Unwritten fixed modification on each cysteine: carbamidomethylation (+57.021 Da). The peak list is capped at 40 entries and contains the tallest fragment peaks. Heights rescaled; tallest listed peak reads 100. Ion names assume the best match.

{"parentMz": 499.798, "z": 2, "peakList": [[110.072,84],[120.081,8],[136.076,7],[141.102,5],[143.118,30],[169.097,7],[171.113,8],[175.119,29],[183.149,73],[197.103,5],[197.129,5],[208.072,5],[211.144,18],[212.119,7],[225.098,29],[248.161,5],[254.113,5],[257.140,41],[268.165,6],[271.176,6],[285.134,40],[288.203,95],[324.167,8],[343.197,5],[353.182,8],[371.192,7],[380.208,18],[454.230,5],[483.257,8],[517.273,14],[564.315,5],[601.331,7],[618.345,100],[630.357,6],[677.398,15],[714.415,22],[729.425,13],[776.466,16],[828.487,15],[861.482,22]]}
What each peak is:
248.16: y(2) +TK
618.35: y(6)
828.49: y(8) +PI
171.11: b(2) +AV
268.17: b(3) +P
143.12: a(2)
371.19: int PSSV
Peptide call: AVPIPSSVTK, 90%
Mods: none; Formula: C45H79N11O14; Explained intensity: 21%

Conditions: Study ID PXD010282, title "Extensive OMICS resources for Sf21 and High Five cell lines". Species in the dataset: Spodoptera frugiperda and Trichoplusia ni. Conditions of this sample: strain: Sf21; material: cells; extract: tryptic peptides, high pH reversed-phase prefractionated; method: MaxQuant Andromeda peak list, HCD FTMS. Digestion enzyme: trypsin. Fragment peaks have been charge-reduced to 1+ wherever their charge could be determined.